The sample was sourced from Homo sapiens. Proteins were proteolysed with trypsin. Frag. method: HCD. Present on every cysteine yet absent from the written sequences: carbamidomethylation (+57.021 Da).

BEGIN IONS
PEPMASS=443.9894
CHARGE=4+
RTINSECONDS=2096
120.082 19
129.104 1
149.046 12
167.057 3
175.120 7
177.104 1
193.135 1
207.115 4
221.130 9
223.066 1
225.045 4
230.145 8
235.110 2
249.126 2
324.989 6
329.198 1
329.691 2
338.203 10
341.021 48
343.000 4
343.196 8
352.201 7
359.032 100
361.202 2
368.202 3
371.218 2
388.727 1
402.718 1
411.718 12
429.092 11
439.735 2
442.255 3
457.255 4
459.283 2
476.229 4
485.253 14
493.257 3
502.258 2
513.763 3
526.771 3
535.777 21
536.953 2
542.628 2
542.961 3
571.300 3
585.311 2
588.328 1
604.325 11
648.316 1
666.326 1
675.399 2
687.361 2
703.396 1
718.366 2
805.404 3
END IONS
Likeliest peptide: FGRDKVTFSFEAGRR
Posterior probability: 99%
Mods: none | Elemental formula: C79H121N25O22 | Calculated mass: 1771.9118 Da | Mass error: +9.4 ppm | From protein: Docking protein 2 (DOK2, O60496) | Protein positions: 202-216 | Taxon: Homo sapiens | Measured neutral mass: 1771.928 Da | Order taken from the database: G2-R3, A12-R14
Assignments:
- 175.120: y1
- 459.283: y4
- 230.145: y4++
- 588.328: y5
- 368.202: y6++
- 411.718: y7++
- 485.253: y8++
- 535.777: y9++
- 585.311: y10++
- 542.628: y14+++
- 361.202: b3
- 476.229: b4
- 604.325: b5
- 703.396: b6
- 352.201: b6++
- 371.218: y3-NH3
- 442.255: y4-NH3
- 571.300: y5-NH3
- 718.366: y6-NH3
- 805.404: y7-NH3
- 526.771: y9-H2O++
- 343.196: b6-H2O++
- 177.104: a2
- 675.399: a6
- 439.735: precursor-NH3++++
- 457.255: int. GRDK
- 120.082: F immonium
- 542.961: y14+++ M+1